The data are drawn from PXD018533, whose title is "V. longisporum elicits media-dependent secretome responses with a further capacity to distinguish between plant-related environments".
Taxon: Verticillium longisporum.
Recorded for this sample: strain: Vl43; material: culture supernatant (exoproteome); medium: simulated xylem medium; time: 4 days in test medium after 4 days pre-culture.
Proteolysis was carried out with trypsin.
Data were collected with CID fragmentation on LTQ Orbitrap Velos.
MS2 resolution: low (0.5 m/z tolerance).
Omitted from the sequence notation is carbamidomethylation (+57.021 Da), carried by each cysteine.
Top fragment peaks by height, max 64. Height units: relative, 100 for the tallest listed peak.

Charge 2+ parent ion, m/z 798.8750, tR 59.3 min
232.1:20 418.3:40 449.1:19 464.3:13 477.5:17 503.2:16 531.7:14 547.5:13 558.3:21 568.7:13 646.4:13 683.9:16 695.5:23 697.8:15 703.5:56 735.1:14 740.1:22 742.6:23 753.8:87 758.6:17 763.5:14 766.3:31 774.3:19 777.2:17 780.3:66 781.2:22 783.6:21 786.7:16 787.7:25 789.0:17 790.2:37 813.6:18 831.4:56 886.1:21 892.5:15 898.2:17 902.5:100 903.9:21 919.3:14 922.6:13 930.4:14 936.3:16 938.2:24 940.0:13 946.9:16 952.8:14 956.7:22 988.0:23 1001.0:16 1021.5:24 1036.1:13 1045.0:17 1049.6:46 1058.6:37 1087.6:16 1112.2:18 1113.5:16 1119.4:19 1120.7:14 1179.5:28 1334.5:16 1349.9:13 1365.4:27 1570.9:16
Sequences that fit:
#1 FDVDAFAQGDLWGR (prob. 0.99)
Modifications: none
Elemental formula: C73H101N19O22
Calculated mass: 1595.7369 Da
Precursor mass error: -0.9 ppm
Share of listed intensity explained: 33%
Cleavages seen: 9 of 13
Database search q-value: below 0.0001
Precursor neutral mass: 1595.735 Da
Explained peaks:
902.5,y8
703.5,y6
831.4,y7
1049.6,y9
418.3,y3
790.2,prec-H2O++
766.3,b7
1179.5,b11
695.5,b6
232.1,y2
449.1,a4
1334.5,y12
1120.7,y10
646.4,y5